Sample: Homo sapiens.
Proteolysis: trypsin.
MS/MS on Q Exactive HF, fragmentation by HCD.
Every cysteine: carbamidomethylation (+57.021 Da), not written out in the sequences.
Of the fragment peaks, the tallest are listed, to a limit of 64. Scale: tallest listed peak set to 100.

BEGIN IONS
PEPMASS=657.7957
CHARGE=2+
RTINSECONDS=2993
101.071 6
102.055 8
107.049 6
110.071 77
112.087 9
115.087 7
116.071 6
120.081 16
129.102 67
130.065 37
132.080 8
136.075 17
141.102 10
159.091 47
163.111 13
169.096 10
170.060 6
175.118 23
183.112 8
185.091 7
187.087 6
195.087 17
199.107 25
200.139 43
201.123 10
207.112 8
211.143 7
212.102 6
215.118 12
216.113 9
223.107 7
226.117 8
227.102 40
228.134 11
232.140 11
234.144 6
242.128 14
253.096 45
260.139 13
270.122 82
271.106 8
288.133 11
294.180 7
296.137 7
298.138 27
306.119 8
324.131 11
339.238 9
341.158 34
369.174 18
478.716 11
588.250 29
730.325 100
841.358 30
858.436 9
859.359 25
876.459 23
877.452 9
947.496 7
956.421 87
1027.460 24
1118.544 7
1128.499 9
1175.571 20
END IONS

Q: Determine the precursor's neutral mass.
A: 1313.577 Da, where the mass equals 2 times (m/z − 1.00728).

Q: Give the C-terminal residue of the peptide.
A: Residue: arginine (R).

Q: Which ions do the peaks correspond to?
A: y1 = 175.118, y2 = 232.140, y4 = 588.250, y6 = 730.325, y7 = 859.359, y8 = 956.421, y8²⁺ = 478.716, y9 = 1027.460, y10 = 1128.499, b2 = 288.133, y7-H2O = 841.358, b2-H2O = 270.122, b3-H2O = 341.158, a2 = 260.139, internal AP-CO = 141.102, internal AP = 169.096, internal PE-CO = 199.107, internal PE = 227.102, internal APE = 298.138, internal APEA = 369.174, immonium E = 102.055, immonium R-NH3 = 112.087, immonium Y = 136.075, immonium W = 159.091

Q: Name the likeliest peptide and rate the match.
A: WTAPEAALY(ph)GR
Confidence: 0.99